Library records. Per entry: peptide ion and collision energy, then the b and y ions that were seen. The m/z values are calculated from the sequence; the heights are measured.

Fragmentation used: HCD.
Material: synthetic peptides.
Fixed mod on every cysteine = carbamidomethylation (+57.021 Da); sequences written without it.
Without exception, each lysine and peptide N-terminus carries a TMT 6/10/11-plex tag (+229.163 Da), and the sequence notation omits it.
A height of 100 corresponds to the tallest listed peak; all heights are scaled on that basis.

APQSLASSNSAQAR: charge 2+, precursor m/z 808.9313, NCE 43
[
175.119 Th / 57 [y1]
246.156 Th / 9 [y2]
301.207 Th / 100 [b1]
374.215 Th / 7 [y3]
398.260 Th / 7 [b2]
445.252 Th / 17 [y4]
526.319 Th / 15 [b3]
532.284 Th / 10 [y5]
613.351 Th / 27 [b4]
726.435 Th / 18 [b5]
733.359 Th / 18 [y7]
797.472 Th / 19 [b6]
820.391 Th / 26 [y8]
884.504 Th / 10 [b7]
891.428 Th / 25 [y9]
1004.512 Th / 15 [y10]
1091.544 Th / 27 [y11]
1219.603 Th / 9 [y12]
1316.655 Th / 59 [y13]
]

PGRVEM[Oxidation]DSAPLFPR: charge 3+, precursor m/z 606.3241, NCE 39
[
175.119 Th / 100 [y1]
270.676 Th / 24 [b3^2+]
272.172 Th / 53 [y2]
315.192 Th / 18 [y5^2+]
384.244 Th / 6 [b2]
384.732 Th / 35 [b5^2+]
419.240 Th / 29 [y3]
458.250 Th / 12 [b6^2+]
515.763 Th / 12 [b7^2+]
532.324 Th / 29 [y4]
559.279 Th / 12 [b8^2+]
594.798 Th / 29 [b9^2+]
629.377 Th / 100 [y5]
643.324 Th / 12 [b10^2+]
699.866 Th / 12 [b11^2+]
700.414 Th / 35 [y6]
787.446 Th / 76 [y7]
902.473 Th / 18 [y8]
]

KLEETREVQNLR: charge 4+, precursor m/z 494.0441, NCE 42
[
175.119 Th / 100 [y1]
288.203 Th / 20 [y2]
294.218 Th / 21 [b1^2+]
350.760 Th / 23 [b2^2+]
402.246 Th / 24 [y3]
405.920 Th / 14 [b6^3+]
415.281 Th / 72 [b3^2+]
448.934 Th / 19 [b7^3+]
457.762 Th / 6 [y7^2+]
479.802 Th / 61 [b4^2+]
481.957 Th / 12 [b8^3+]
508.286 Th / 89 [y8^2+]
524.643 Th / 24 [b9^3+]
530.305 Th / 62 [y4]
562.658 Th / 32 [b10^3+]
572.807 Th / 17 [y9^2+]
600.352 Th / 30 [b11^3+]
629.373 Th / 40 [y5]
637.328 Th / 7 [y10^2+]
672.898 Th / 3 [b7^2+]
693.870 Th / 14 [y11^2+]
722.432 Th / 3 [b8^2+]
758.416 Th / 39 [y6]
786.461 Th / 5 [b9^2+]
843.483 Th / 5 [b10^2+]
]

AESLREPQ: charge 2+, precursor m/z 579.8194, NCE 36
[
147.076 Th / 21 [y1]
244.129 Th / 100 [y2]
301.207 Th / 21 [b1]
393.737 Th / 50 [b5^2+]
430.250 Th / 21 [b2]
458.258 Th / 50 [b6^2+]
506.785 Th / 21 [b7^2+]
517.282 Th / 43 [b3]
630.366 Th / 36 [b4]
729.389 Th / 29 [y6]
858.432 Th / 21 [y7]
]

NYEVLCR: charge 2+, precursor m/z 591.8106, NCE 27
[
175.119 Th / 100 [y1]
335.150 Th / 10 [y2]
344.213 Th / 43 [b1]
448.234 Th / 8 [y3]
507.276 Th / 19 [b2]
547.302 Th / 72 [y4]
636.319 Th / 82 [b3]
676.345 Th / 16 [y5]
735.387 Th / 64 [b4]
839.408 Th / 26 [y6]
848.472 Th / 72 [b5]
1008.502 Th / 28 [b6]
]

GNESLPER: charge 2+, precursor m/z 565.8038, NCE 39
[
175.119 Th / 100 [y1]
287.192 Th / 8 [b1]
304.162 Th / 2 [y2]
401.214 Th / 22 [y3]
514.298 Th / 6 [y4]
530.277 Th / 29 [b3]
601.330 Th / 22 [y5]
617.309 Th / 57 [b4]
730.393 Th / 46 [b5]
827.446 Th / 2 [b6]
844.416 Th / 3 [y7]
956.489 Th / 16 [b7]
]

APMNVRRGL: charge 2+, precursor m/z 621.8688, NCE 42
[
132.102 Th / 2 [y1]
189.123 Th / 3 [y2]
301.207 Th / 100 [b1]
345.224 Th / 30 [y3]
398.260 Th / 4 [b2]
449.760 Th / 9 [b6^2+]
471.769 Th / 16 [y8^2+]
501.326 Th / 6 [y4]
527.811 Th / 22 [b7^2+]
529.301 Th / 14 [b3]
556.321 Th / 7 [b8^2+]
600.394 Th / 4 [y5]
643.344 Th / 31 [b4]
714.437 Th / 9 [y6]
742.412 Th / 13 [b5]
898.513 Th / 7 [b6]
942.530 Th / 44 [y8]
]

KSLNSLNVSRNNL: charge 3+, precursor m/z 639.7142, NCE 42
[
132.102 Th / 3 [y1]
246.145 Th / 2 [y2]
294.218 Th / 22 [b1^2+]
337.734 Th / 41 [b2^2+]
360.188 Th / 2 [y3]
394.276 Th / 28 [b3^2+]
451.297 Th / 76 [b4^2+]
494.813 Th / 85 [b5^2+]
516.289 Th / 5 [y4]
551.355 Th / 40 [b6^2+]
587.428 Th / 10 [b1]
603.321 Th / 18 [y5]
608.377 Th / 100 [b7^2+]
657.911 Th / 13 [b8^2+]
674.460 Th / 6 [b2]
701.427 Th / 12 [b9^2+]
702.389 Th / 15 [y6]
816.432 Th / 40 [y7]
901.587 Th / 7 [b4]
929.516 Th / 12 [y8]
988.619 Th / 5 [b5]
1016.548 Th / 12 [y9]
1101.703 Th / 3 [b6]
1130.591 Th / 13 [y10]
1215.746 Th / 3 [b7]
1243.675 Th / 3 [y11]
1330.707 Th / 8 [y12]
]

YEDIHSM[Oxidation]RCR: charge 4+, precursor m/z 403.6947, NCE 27
[
175.119 Th / 3 [y1]
288.131 Th / 30 [y6^3+]
319.647 Th / 1 [y4^2+]
325.825 Th / 61 [y7^3+]
335.150 Th / 1 [y2]
363.163 Th / 28 [y5^2+]
364.168 Th / 7 [y8^3+]
393.234 Th / 11 [b1]
431.692 Th / 51 [y6^2+]
444.227 Th / 3 [b5^2+]
488.234 Th / 5 [y7^2+]
522.276 Th / 12 [b2]
545.748 Th / 3 [y8^2+]
610.269 Th / 2 [y9^2+]
637.303 Th / 100 [b3]
639.311 Th / 5 [b8^2+]
750.387 Th / 10 [b4]
]

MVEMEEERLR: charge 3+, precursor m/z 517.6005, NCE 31
[
175.119 Th / 62 [y1]
222.656 Th / 40 [y3^2+]
287.177 Th / 100 [y4^2+]
288.203 Th / 13 [y2]
351.698 Th / 61 [y5^2+]
361.211 Th / 18 [b1]
416.220 Th / 5 [y6^2+]
444.304 Th / 4 [y3]
460.279 Th / 31 [b2]
481.740 Th / 79 [y7^2+]
589.322 Th / 91 [b3]
595.795 Th / 14 [y9^2+]
632.299 Th / 35 [b8^2+]
688.841 Th / 26 [b9^2+]
702.389 Th / 6 [y5]
720.362 Th / 30 [b4]
849.405 Th / 25 [b5]
978.447 Th / 20 [b6]
1107.490 Th / 6 [b7]
]

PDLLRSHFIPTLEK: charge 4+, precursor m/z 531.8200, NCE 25
[
309.705 Th / 3 [y3^2+]
376.276 Th / 13 [y1]
399.231 Th / 7 [b8^3+]
408.755 Th / 60 [y5^2+]
436.926 Th / 9 [b9^3+]
442.250 Th / 2 [b2]
465.297 Th / 1 [y6^2+]
469.277 Th / 2 [b10^3+]
502.959 Th / 6 [b11^3+]
505.318 Th / 26 [y2]
524.809 Th / 12 [b7^2+]
540.654 Th / 1 [b12^3+]
583.668 Th / 2 [b13^3+]
598.343 Th / 36 [b8^2+]
618.402 Th / 15 [y3]
654.885 Th / 100 [b9^2+]
719.450 Th / 8 [y4]
753.935 Th / 14 [b11^2+]
810.477 Th / 4 [b12^2+]
816.503 Th / 15 [y5]
]